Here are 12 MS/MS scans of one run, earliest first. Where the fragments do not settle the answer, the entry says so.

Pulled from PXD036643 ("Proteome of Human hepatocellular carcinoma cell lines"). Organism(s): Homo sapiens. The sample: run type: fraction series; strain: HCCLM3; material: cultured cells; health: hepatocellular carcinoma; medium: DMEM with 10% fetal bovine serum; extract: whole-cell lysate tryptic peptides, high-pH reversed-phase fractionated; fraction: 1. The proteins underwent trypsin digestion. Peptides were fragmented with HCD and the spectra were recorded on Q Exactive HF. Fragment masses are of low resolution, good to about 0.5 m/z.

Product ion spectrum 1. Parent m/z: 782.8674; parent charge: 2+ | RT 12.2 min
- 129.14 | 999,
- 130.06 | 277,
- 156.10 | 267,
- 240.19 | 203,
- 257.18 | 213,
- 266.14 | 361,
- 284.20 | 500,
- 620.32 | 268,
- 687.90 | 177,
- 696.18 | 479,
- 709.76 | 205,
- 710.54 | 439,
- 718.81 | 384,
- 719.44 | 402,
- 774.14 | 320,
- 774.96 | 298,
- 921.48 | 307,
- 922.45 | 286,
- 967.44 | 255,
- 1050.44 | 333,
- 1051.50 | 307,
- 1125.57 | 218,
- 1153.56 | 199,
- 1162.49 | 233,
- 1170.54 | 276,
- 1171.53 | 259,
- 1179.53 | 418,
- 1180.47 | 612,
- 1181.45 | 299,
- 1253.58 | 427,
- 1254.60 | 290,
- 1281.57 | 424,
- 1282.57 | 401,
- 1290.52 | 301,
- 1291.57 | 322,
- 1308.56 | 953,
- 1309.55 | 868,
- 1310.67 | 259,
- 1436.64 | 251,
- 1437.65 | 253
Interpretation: KKEEEATEWQHK, carrying a sodium ion in place of a proton (+21.982 Da) at an undetermined site - highly likely
Precursor neutral mass: 1563.720 Da
Fragment ions: 129.14 (y1-H2O), 1308.56 (y10), 1309.55 (y10 M+1), 284.20 (y2), 1281.57 (b10), 1179.53 (y9), 1282.57 (b10 M+1), 718.81 (y11^2), 266.14 (y2-H2O), 1050.44 (y8), 1291.57 (y10-NH3), 774.14 (prec-H2O^2), 921.48 (y7), 967.44 (b8), 1437.65 (y11 M+1), 1436.64 (y11), 1162.49 (y9-NH3), 1125.57 (a9), 257.18 (b2), 709.76 (b11^2 or y11-H2O^2), 240.19 (b2-NH3), 1153.56 (b9)

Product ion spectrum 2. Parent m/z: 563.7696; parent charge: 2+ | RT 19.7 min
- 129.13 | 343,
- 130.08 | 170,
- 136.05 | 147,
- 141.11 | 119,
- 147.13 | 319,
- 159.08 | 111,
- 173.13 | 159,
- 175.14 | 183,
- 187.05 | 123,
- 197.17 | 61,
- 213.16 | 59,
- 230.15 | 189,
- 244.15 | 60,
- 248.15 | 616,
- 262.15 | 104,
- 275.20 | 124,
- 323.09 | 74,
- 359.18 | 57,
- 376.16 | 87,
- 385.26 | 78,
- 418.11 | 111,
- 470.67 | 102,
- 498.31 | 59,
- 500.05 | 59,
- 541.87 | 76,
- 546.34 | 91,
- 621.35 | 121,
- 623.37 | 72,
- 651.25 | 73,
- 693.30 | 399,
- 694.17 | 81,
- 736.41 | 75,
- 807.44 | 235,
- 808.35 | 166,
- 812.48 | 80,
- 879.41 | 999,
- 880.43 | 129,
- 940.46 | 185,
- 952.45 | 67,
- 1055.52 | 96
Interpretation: ADGGTQVIDTK, carrying a sodium ion in place of a proton (+21.982 Da) at an undetermined site - highly likely
Precursor neutral mass: 1125.525 Da
Fragment ions: 879.41 (b9), 248.15 (y2), 129.13 (y1-H2O), 147.13 (y1), 230.15 (y2-H2O), 940.46 (y9), 880.43 (b9 M+1), 187.05 (b2), 159.08 (a2), 470.67 (y9^2), 1055.52 (y10), 385.26 (y3), 952.45 (a10), 244.15 (b3), 498.31 (y4)

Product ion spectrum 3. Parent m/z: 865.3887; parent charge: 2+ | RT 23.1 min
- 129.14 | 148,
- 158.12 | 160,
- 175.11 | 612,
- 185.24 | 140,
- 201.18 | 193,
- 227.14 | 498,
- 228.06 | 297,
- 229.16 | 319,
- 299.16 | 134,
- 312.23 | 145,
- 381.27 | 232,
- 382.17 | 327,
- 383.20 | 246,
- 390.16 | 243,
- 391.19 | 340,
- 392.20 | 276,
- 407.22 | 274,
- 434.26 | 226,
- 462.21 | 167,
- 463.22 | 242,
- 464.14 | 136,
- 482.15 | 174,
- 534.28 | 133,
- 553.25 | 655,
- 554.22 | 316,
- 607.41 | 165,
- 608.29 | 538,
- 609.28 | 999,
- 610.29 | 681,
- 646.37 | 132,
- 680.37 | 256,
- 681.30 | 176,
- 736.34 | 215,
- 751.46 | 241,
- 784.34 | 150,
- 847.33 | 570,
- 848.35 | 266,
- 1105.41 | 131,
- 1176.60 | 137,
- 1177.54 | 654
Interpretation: VETSDEEIHDLHQR, carrying a sodium ion in place of a proton (+21.982 Da) at an undetermined site - about even
Precursor neutral mass: 1728.763 Da
Fragment ions: 553.25 (y4), 1177.54 (b10), 175.11 (y1), 229.16 (b2), 751.46 (y12^2), 201.18 (a2), 158.12 (y1-NH3), 784.34 (a7), 312.23 (b3-H2O), 1176.60 (y9)

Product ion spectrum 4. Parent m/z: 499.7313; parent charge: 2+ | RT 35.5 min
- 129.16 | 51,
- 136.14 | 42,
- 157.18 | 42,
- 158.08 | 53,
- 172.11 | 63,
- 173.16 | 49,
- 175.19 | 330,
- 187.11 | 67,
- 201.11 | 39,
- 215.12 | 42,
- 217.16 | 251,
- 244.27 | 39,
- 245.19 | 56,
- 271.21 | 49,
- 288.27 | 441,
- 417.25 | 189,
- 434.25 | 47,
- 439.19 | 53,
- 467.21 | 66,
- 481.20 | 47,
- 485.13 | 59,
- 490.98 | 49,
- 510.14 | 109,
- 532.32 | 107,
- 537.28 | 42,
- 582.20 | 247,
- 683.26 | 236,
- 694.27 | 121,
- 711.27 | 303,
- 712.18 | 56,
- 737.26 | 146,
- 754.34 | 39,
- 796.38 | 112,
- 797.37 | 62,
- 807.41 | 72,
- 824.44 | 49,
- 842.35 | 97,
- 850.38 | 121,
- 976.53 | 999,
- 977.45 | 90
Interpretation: MLAEDELR and a sodium ion in place of a proton (+21.982 Da), position not fixed by the fragments - highly likely
Precursor neutral mass: 997.448 Da
Fragment ions: 288.27 (y2 or a3), 175.19 (y1), 711.27 (b6), 217.16 (a2), 582.20 (b5), 683.26 (y5), 417.25 (y3), 737.26 (y6-NH3), 850.38 (y7-NH3), 694.27 (b6-NH3), 796.38 (a7), 532.32 (y4), 467.21 (b4), 245.19 (b2), 712.18 (b6 M+1), 158.08 (y1-NH3), 439.19 (a4), 490.98 (prec-H2O^2), 824.44 (b7), 271.21 (y2-NH3), 434.25 (y7^2), 157.18 (y1-H2O), 754.34 (y6)

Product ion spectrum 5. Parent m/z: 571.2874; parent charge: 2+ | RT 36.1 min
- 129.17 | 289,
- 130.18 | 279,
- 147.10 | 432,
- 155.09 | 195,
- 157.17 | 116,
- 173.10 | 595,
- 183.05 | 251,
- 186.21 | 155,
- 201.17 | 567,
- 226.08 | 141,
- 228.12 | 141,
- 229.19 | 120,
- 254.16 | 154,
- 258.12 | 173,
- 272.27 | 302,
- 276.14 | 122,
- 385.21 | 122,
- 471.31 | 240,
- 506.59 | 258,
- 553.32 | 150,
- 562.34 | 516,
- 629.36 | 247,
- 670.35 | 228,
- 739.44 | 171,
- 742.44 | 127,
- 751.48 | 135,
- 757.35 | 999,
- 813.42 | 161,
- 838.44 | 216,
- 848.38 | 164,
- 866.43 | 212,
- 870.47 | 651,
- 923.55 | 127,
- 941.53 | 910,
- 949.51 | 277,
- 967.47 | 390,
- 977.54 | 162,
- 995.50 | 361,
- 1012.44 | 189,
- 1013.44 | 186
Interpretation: EAALSTALSEK + a sodium ion in place of a proton (+21.982 Da) (site open) - highly likely
Precursor neutral mass: 1140.560 Da
Fragment ions: 757.35 (y7), 941.53 (y9), 870.47 (y8), 173.10 (a2), 201.17 (b2), 562.34 (prec-H2O^2), 147.10 (y1), 995.50 (b10), 272.27 (b3), 129.17 (y1-H2O), 183.05 (b2-H2O), 471.31 (y9^2), 670.35 (y6), 1012.44 (y10), 739.44 (b8-H2O), 977.54 (b10-H2O), 254.16 (b3-H2O), 923.55 (y9-H2O), 385.21 (y3 or b4)

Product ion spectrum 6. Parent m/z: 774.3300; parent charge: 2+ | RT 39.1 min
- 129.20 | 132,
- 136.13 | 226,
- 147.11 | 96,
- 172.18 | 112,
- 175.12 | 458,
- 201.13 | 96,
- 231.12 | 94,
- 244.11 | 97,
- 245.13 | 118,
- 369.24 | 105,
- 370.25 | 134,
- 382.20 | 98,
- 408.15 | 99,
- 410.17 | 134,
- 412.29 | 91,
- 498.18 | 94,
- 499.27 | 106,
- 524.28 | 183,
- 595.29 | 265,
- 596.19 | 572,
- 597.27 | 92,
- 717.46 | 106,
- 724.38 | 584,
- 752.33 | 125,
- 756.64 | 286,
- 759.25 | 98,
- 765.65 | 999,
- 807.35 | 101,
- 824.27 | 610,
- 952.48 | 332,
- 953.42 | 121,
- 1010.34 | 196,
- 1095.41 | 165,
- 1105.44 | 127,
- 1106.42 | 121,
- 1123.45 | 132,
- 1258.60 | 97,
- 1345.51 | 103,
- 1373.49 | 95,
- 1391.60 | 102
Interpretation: NGSEADIDEGLYSR with a sodium ion in place of a proton (+21.982 Da) (unlocalised) - highly likely
Precursor neutral mass: 1546.645 Da
Fragment ions: 765.65 (prec-H2O^2), 824.27 (b8), 724.38 (y6), 596.19 (b6), 175.12 (y1), 952.48 (y8), 595.29 (y5), 136.13 (immonium Y), 1010.34 (b10), 1095.41 (a11), 410.17 (b4), 1123.45 (b11), 1105.44 (b11-H2O), 245.13 (y2-NH3), 172.18 (b2), 717.46 (y13^2), 1345.51 (a13), 807.35 (b8-NH3), 408.15 (y3-NH3), 382.20 (a4), 244.11 (y2-H2O), 1373.49 (b13), 231.12 (a3), 597.27 (b6 M+1)

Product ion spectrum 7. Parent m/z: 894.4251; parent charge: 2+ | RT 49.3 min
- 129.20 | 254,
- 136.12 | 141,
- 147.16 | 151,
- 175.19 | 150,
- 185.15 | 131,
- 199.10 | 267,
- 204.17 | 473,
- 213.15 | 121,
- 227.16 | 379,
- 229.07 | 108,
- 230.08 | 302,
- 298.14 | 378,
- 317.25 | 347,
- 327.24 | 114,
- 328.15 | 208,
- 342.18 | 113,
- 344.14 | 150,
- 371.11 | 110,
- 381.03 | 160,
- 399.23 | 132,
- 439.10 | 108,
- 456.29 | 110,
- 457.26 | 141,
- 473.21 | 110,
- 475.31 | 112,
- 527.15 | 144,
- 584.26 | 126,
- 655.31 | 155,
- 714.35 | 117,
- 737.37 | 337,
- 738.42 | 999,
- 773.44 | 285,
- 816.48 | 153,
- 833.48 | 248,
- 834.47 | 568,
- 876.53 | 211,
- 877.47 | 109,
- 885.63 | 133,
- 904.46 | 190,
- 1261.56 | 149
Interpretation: DNPEATQQMN(+0.98)DLIIGK - highly likely
Chemical formula: C74H122N20O29S
Monoisotopic mass: 1786.8407 Da
Precursor neutral mass: 1786.836 Da
Order not fixed by the main ion series: D1-N2, T6-Q8, N10-I13
Fragment ions: 738.42 (b7-H2O), 204.17 (y2), 317.25 (y3), 230.08 (b2), 773.44 (y7), 129.20 (y1-H2O), 904.46 (y8), 147.16 (y1), 1261.56 (y11), 527.15 (b5), 885.63 (prec-H2O^2), 213.15 (b2-NH3), 327.24 (b3), 456.29 (b4), 439.10 (b4-NH3)

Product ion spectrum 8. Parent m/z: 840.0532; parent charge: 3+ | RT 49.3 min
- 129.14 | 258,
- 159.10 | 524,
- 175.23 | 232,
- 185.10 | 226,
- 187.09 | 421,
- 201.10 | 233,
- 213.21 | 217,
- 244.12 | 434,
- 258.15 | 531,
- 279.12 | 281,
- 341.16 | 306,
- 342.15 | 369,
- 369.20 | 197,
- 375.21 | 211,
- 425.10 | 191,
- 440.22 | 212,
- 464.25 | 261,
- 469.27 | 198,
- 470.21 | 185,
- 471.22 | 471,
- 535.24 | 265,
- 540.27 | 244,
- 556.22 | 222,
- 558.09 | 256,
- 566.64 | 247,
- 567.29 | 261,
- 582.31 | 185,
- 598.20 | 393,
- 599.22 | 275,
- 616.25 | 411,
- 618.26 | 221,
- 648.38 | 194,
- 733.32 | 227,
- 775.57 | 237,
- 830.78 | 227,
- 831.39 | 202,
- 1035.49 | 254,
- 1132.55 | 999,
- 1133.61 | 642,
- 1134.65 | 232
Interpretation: ETQQEPDEESLVPSGENLASETK via the M+1 peak - highly likely
Chemical formula: C103H165N27O46
Monoisotopic mass: 2516.1402 Da
Precursor neutral mass: 2517.138 Da (M+1 peak)
Order not fixed by the main ion series: E1-Q4, P6-V12, S14-N17, S20-K23
Fragment ions: 1132.55 (y11), 1133.61 (y11 M+1), 244.12 (b4^2), 616.25 (b5), 598.20 (b5-H2O), 342.15 (b3-NH3), 341.16 (b3-H2O), 535.24 (y5), 464.25 (y4), 129.14 (y1-H2O), 1035.49 (y10), 566.64 (y11^2), 733.32 (b13-H2O^2 or b13-NH3^2), 469.27 (b4-H2O), 648.38 (y6)

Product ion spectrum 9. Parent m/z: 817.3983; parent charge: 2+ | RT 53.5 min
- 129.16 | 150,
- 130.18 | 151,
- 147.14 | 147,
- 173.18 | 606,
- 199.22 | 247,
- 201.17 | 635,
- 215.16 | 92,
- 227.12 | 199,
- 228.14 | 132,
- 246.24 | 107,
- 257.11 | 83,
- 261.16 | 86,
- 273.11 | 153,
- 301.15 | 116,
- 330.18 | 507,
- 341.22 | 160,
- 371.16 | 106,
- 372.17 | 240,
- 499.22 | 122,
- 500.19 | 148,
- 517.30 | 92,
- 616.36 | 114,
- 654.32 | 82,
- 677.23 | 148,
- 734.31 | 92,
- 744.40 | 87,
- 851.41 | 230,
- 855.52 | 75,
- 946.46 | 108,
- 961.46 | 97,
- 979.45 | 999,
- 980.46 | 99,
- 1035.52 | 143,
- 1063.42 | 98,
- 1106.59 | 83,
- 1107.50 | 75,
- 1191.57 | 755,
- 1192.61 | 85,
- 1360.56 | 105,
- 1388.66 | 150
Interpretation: not identified
Precursor neutral mass: 1632.782 Da

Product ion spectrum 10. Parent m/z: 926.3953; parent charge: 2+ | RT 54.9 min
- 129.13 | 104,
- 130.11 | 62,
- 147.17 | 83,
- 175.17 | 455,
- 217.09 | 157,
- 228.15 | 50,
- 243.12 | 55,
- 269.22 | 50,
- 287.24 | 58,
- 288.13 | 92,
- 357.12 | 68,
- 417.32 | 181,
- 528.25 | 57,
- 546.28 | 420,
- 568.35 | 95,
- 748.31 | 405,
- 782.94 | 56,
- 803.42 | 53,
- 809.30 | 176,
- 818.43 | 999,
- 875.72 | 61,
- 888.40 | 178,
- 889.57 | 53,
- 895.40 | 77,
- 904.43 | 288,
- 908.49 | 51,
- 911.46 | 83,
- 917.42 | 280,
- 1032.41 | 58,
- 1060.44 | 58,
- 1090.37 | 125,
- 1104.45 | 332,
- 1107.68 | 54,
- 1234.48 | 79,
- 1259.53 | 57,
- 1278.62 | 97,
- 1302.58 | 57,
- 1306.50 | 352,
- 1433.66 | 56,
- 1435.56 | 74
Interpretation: TDASSASSFLDSDELER with a sodium ion in place of a proton (+21.982 Da) (unlocalised) - about even
Precursor neutral mass: 1850.776 Da
Fragment ions: 818.43 (y15^2), 175.17 (y1), 546.28 (y4), 748.31 (y6), 1306.50 (b13), 1104.45 (b11), 917.42 (prec-H2O^2), 417.32 (y3), 809.30 (y15-H2O^2), 217.09 (b2), 288.13 (b3), 1435.56 (b14), 357.12 (b4-H2O), 287.24 (y2-NH3), 528.25 (y4-H2O), 1302.58 (y11-NH3), 782.94 (y14^2)

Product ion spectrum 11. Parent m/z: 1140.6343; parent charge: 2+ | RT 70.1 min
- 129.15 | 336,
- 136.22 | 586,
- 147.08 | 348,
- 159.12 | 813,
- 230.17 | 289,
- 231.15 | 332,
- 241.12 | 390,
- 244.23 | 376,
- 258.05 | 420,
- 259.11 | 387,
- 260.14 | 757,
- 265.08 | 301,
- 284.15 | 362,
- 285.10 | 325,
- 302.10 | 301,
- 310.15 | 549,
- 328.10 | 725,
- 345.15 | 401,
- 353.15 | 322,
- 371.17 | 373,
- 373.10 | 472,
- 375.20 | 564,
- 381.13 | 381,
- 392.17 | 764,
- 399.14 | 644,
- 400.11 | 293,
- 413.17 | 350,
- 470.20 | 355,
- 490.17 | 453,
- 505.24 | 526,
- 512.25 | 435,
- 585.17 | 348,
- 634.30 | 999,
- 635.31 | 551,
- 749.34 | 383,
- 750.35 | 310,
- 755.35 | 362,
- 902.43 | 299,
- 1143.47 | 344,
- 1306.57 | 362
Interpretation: DLYLIHFPVSVKPGEEVIPK - highly likely
Chemical formula: C109H170N24O29
Monoisotopic mass: 2279.2566 Da
Precursor neutral mass: 2279.254 Da
Order not fixed by the main ion series: D1-Y3, I5-H6, P8-E15, E16-I18
Fragment ions: 392.17 (b3), 136.22 (immonium Y), 505.24 (b4), 244.23 (y2), 755.35 (b6), 585.17 (y5), 147.08 (y1), 129.15 (y1-H2O), 902.43 (b7)

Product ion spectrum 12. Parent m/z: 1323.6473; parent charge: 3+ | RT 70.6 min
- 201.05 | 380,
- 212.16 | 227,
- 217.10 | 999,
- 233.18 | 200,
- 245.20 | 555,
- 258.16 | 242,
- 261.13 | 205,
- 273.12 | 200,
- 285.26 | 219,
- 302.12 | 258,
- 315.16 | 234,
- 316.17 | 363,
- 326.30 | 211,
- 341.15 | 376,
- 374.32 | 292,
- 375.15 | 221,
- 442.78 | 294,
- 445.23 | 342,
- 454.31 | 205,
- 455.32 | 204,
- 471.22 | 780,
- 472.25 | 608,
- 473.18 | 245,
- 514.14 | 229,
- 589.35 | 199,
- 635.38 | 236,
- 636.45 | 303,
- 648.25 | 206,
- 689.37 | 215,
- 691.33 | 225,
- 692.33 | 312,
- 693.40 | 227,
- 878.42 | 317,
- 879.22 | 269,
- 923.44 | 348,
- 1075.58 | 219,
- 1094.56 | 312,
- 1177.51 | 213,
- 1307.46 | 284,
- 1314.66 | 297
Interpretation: MIAETSSGGVAANDVIVHITLHSLPFGGVGNSGMGSYHGK via the M+1 peak - more likely than not; MIAETSSGGVAAN(+0.98)DVIVHITLHSLPFGGVGNSGMGSYHGK - less likely
Deamidation and a 13C precursor both add about 1 Da.
Precursor neutral mass: 3967.920 Da (M+1 peak)
Fragment ions, assuming the first: 217.10 (a2), 245.20 (b2), 341.15 (y3), 316.17 (b3), 923.44 (y9), 445.23 (b4), 1094.56 (y11), 1307.46 (y14), 1075.58 (b12), 1177.51 (y23^2), 648.25 (y6)